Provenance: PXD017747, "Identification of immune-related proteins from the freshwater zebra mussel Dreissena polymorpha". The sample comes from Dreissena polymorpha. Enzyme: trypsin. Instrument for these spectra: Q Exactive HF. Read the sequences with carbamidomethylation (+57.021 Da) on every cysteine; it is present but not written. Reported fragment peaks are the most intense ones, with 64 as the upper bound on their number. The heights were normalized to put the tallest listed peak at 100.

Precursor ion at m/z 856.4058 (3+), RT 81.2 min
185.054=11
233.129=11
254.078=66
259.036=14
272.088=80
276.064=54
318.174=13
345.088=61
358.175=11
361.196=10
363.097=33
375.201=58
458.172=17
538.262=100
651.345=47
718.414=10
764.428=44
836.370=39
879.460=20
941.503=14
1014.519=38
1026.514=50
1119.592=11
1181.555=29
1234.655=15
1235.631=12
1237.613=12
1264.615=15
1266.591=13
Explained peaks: b2 at 276.064 | y3 at 318.174 | b3-18 at 345.088 | y4-17 at 358.175 | int. FGR at 361.196 | b3 at 363.097 | y4 at 375.201 | b4-18 at 458.172 | y5 at 538.262 | y6 at 651.345 | y7 at 764.428 | b7 at 836.370 | y8 at 879.460 | y9 at 1026.514 | y12-64 at 1237.613 | b11 at 1266.591
Possible peptides:
1. DCSIFGRPYLGGAM(ox)FDIIYGGNK: very strong, 99%
Formula: C115H171N29O34S2 | Precursor mass error: -1.1 ppm | Matched intensity: 64% | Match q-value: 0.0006 | Species: Dreissena polymorpha | Neutral mass: 2566.196 Da | Residues whose order the peaks leave open: D1-C2, I4-R7, P8-G11, G12-M14, G21-K23